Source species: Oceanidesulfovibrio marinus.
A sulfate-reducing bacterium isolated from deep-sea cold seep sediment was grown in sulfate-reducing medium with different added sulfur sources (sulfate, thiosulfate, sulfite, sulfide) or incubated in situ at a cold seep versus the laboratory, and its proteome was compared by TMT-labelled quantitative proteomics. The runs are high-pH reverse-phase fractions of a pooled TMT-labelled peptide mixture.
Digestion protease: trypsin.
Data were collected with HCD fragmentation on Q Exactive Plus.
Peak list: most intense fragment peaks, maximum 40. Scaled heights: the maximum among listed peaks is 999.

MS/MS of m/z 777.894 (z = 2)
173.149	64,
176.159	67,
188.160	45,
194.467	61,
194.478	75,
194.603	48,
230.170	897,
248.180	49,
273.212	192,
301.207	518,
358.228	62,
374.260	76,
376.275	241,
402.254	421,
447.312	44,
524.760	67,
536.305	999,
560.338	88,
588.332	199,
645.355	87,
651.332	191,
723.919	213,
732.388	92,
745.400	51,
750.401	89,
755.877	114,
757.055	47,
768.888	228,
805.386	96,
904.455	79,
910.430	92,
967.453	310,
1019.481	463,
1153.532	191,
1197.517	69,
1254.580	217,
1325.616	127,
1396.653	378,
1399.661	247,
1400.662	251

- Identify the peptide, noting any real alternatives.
  1. (tmt)-ATWGC(cam)VDC(cam)K(tmt) - 0.99

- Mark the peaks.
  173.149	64 [?],
176.159	67 [?],
188.160	45 [?],
194.467	61 [?],
194.478	75 [?],
194.603	48 [?],
230.170	897 [whole tag],
248.180	49 [?],
273.212	192 [a1+],
301.207	518 [b1+],
358.228	62 [?],
374.260	76 [a2+],
376.275	241 [y1+],
402.254	421 [b2+],
447.312	44 [?],
524.760	67 [?],
536.305	999 [y2+],
560.338	88 [a3+],
588.332	199 [b3+],
645.355	87 [b4+],
651.332	191 [y3+],
723.919	213 [?],
732.388	92 [y4-H2O+],
745.400	51 [?],
750.401	89 [y4+],
755.877	114 [?],
757.055	47 [?],
768.888	228 [prec-H2O++],
805.386	96 [b5+],
904.455	79 [b6+],
910.430	92 [y5+],
967.453	310 [y6+],
1019.481	463 [b7+],
1153.532	191 [y7+],
1197.517	69 [?],
1254.580	217 [y8+],
1325.616	127 [?],
1396.653	378 [?],
1399.661	247 [?],
1400.662	251 [?]

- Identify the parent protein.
  Tryptophan--tRNA ligase (trpS, A0A6P1ZBC1), residues 265 to 273.